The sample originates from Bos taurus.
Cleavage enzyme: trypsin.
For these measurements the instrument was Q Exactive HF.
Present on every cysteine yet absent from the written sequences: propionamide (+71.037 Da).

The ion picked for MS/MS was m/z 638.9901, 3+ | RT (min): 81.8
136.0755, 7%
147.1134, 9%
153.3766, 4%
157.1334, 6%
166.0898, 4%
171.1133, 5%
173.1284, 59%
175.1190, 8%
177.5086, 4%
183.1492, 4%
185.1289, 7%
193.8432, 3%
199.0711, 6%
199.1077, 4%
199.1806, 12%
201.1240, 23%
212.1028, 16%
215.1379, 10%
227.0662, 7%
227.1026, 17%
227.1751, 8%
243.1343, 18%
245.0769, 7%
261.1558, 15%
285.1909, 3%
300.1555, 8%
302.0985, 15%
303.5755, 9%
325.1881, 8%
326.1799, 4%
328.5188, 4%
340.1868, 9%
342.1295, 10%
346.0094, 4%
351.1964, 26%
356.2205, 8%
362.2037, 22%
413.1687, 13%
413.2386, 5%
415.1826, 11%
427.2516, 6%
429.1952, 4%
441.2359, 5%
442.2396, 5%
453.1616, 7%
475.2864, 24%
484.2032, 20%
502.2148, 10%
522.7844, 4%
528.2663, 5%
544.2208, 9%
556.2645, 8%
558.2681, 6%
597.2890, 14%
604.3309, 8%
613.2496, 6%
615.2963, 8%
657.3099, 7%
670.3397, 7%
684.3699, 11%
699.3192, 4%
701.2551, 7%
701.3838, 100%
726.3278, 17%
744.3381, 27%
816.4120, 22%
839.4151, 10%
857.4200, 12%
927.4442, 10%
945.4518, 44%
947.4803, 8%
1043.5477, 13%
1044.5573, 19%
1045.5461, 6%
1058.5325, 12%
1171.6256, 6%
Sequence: SLDDALELIEDPELTNK
Match confidence: near certain, 99%
PTMs: none
Calculated mass: 1913.9470 Da
Share of listed intensity explained: 74%
Backbone bonds with an ion: 13 of 16
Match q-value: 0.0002
Protein match: Dihydrofolate reductase (DHFR, P00376)
Peak labels: {"y1": 147.1134, "y2": 261.1558, "y3": 362.2037, "y4": 475.2864, "y5": 604.3309, "y6": 701.3838, "y6^2": 351.1964, "y7": 816.4120, "y8": 945.4518, "y9": 1058.5325, "y10": 1171.6256, "b2": 201.1240, "b5": 502.2148, "b6": 615.2963, "b7": 744.3381, "b8": 857.4200, "y8-H2O": 927.4442, "b4-H2O": 413.1687, "b5-H2O": 484.2032, "b6-H2O": 597.2890, "b7-H2O": 726.3278, "b8-H2O": 839.4151, "a2": 173.1284, "AL-CO internal": 157.1334, "AL internal": 185.1289, "PE-CO internal": 199.1077, "LI-CO internal": 199.1806, "LT internal": 215.1379, "ED-H2O internal": 227.0662, "PE internal": 227.1026, "LI internal": 227.1751, "LE internal": 243.1343, "ED internal": 245.0769, "DAL internal": 300.1555, "DDA internal": 302.0985, "PEL internal": 340.1868, "EDP internal": 342.1295, "LEL internal": 356.2205, "LDDA internal": 415.1826, "DALE internal": 429.1952, "PELT internal": 441.2359}